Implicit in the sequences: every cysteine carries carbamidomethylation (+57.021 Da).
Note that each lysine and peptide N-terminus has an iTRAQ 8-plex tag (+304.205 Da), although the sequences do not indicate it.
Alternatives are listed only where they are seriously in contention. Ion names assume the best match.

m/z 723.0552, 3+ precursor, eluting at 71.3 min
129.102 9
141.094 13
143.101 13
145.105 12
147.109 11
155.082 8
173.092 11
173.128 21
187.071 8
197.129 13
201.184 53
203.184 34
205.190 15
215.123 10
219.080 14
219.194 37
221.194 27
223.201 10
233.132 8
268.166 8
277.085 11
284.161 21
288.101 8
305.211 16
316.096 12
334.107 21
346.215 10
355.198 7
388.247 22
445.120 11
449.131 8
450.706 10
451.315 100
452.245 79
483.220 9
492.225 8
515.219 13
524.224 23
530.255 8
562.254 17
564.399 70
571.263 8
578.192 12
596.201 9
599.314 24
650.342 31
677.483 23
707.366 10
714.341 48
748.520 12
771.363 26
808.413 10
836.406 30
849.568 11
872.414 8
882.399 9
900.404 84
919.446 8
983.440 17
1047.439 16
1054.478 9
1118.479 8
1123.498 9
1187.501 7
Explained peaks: [(155.082, "int TA-H2O"), (173.092, "int TA"), (187.071, "int GE"), (219.080, "int M[Oxidation]A"), (277.085, "int EM[Oxidation]"), (305.211, "intact tag"), (316.096, "int GEM[Oxidation]-H2O"), (334.107, "int GEM[Oxidation]"), (449.131, "int DGEM[Oxidation]"), (451.315, "y1"), (452.245, "b1"), (564.399, "y2"), (599.314, "b2"), (650.342, "b3-CH4SO"), (677.483, "y3"), (707.366, "b4-CH4SO"), (714.341, "b3"), (748.520, "y4"), (771.363, "b4"), (836.406, "b5-CH4SO"), (849.568, "y5"), (872.414, "a5"), (882.399, "b5-H2O"), (900.404, "b5"), (983.440, "b6-CH4SO"), (1047.439, "b6"), (1054.478, "b7-CH4SO"), (1118.479, "b7"), (1187.501, "b8-H2O")]
Likeliest peptide: M[Oxidation]FDGEM[Oxidation]ASLTAILK
Match probability: 99%
Modifications: oxidation on M1 and oxidation on M6
Elemental formula: C81[13C]14H159N21[15N]2O29S2
Precursor mass error: -4.1 ppm
Explained intensity: 59%
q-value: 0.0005
Order not fixed by the main ion series: S8-L9

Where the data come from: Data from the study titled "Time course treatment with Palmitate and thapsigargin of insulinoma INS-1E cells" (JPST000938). Organism: Rattus rattus. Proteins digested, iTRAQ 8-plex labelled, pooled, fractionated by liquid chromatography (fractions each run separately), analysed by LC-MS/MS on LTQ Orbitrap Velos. Recorded for this sample: material: INS-1E insulinoma cells; strain: INS-1E. The peptides come from proteins digested with trypsin. Recorded with HCD fragmentation (instrument: LTQ Orbitrap Velos).